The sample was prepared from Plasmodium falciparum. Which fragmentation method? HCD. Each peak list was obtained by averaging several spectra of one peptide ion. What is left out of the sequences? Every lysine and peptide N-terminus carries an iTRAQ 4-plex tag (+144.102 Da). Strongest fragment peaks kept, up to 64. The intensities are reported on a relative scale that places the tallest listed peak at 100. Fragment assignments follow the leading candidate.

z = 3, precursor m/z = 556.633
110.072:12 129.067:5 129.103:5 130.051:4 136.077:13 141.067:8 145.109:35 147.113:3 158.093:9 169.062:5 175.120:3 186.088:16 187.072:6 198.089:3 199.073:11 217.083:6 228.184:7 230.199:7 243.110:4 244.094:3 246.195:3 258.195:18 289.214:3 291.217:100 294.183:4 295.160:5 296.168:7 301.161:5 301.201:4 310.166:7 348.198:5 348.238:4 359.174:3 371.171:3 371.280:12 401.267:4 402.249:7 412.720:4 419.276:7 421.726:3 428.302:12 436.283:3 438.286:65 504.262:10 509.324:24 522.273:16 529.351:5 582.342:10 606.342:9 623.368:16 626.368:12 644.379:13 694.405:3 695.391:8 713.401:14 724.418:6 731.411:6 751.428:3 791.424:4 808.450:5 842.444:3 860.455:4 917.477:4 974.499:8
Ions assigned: 291.22 y1, 438.29 y2, 509.32 y3, 623.37 y4, 694.41 y5, 751.43 y6, 808.45 y7, 258.20 b1, 371.28 b2, 428.30 b3, 644.38 b5, 731.41 b6, 860.46 b7, 917.48 b8, 974.50 b9, 606.34 y4-17, 791.42 y7-17, 626.37 b5-18, 713.40 b6-18, 842.44 b7-18, 230.20 a1, 129.07 int GA, 158.09 int AN-28, 169.06 int GE-18, 186.09 int AN, 187.07 int GE, 199.07 int ES-18, 217.08 int ES, 243.11 int GAN, 244.09 int EGG, 145.11 cleaved tag
Putative peptide: LLGESSEGGANAFK
Probability: 0.99
Elemental formula: C67[13C]6H118N18[15N]2O24
Matched intensity: 69%
Bond coverage: 12 of 13